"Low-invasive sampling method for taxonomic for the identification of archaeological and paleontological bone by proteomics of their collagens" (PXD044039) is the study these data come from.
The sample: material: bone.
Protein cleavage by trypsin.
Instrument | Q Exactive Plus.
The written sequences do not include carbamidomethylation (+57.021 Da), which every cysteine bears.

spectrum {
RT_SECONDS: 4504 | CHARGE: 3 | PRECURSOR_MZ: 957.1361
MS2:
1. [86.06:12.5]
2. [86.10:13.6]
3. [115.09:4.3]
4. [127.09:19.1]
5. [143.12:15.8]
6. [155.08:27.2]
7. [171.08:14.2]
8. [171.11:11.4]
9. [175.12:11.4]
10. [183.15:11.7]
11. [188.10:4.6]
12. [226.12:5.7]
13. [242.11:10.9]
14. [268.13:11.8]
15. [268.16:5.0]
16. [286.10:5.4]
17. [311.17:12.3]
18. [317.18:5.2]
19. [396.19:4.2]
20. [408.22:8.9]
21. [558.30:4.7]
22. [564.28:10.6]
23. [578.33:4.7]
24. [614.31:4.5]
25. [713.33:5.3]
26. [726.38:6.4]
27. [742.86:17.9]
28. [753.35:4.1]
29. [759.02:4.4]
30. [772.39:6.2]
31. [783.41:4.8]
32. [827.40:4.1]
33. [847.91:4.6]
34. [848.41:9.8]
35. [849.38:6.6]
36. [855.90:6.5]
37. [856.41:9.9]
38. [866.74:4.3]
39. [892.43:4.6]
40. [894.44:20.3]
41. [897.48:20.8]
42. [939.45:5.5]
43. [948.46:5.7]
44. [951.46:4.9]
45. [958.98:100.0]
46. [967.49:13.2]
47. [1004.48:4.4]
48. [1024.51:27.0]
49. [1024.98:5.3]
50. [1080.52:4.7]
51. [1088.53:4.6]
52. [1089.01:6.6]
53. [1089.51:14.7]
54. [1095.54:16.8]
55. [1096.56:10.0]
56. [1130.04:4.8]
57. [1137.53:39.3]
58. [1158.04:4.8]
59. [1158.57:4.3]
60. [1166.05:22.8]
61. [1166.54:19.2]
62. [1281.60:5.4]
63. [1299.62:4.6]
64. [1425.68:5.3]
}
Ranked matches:
1. GLTGPIGPP(ox)GP(ox)AGAP(ox)GDKGEAGPSGPAGPTGAR, probability 35%
2. something else, probability 65%
Fragment annotation:
m/z 86.10: immonium L/I
m/z 143.12: a2+
m/z 171.11: b2+
m/z 175.12: y1+
m/z 226.12: internal-AGP
m/z 242.11: internal-GP(ox)A
m/z 268.13: internal-GPP(ox)
m/z 268.16: internal-GPI
m/z 286.10: internal-P(ox)GD
m/z 311.17: b4-H2O+
m/z 408.22: b5-H2O+
m/z 558.30: y6+
m/z 578.33: b7-H2O+
m/z 726.38: y8+
m/z 783.41: y9+
m/z 847.91: y19++
m/z 951.46: p-NH3+++
m/z 967.49: y11+
m/z 1024.51: y12+
m/z 1080.52: y25-NH3++
m/z 1089.01: y25++
m/z 1089.51: y25++ M+1
m/z 1095.54: y13+
m/z 1137.53: y26++
m/z 1166.05: y27++
m/z 1281.60: y15+
m/z 1299.62: y30++